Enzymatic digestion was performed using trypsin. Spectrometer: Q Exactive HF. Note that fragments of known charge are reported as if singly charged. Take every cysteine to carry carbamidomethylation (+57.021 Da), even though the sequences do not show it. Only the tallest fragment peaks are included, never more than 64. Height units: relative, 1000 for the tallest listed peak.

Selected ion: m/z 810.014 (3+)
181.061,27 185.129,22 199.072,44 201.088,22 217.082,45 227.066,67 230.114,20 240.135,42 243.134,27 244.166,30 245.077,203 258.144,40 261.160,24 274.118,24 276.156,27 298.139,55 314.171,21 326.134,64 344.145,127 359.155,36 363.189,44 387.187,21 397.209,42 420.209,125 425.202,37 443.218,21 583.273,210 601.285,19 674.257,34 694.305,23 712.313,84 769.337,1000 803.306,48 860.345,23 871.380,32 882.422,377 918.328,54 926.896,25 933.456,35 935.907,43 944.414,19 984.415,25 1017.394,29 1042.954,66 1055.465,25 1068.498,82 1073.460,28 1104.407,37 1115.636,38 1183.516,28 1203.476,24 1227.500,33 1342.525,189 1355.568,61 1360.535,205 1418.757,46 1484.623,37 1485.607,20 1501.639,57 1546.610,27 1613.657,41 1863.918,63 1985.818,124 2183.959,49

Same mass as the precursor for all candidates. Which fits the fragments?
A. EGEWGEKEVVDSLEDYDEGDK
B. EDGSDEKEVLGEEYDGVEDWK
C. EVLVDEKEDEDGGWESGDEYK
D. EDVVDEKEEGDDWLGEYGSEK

Option D: EDVVDEKEEGDDWLGEYGSEK.

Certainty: 0.99
Interpreted peaks:
217.082: a2
227.066: b2-18
245.077: b2
258.144: y2-18
276.156: y2
314.171: int DVV
326.134: b3-18
344.145: b3
363.189: y3
387.187: int EKE
420.209: y4
425.202: b4-18
443.218: b4
583.273: y5
694.305: y6-18
712.313: y6
769.337: y7
871.380: y15^2+
882.422: y8
926.896: y16-18^2+
935.907: y16^2+
944.414: b8
984.415: y17-18^2+
1042.954: y18^2+
1055.465: b9-18
1068.498: y9
1073.460: b9
1183.516: y10
1227.500: b11-18
1342.525: b12-18
1355.568: y12
1360.535: b12
1484.623: y13
1546.610: b13
1613.657: y14
1985.818: y17
2183.959: y19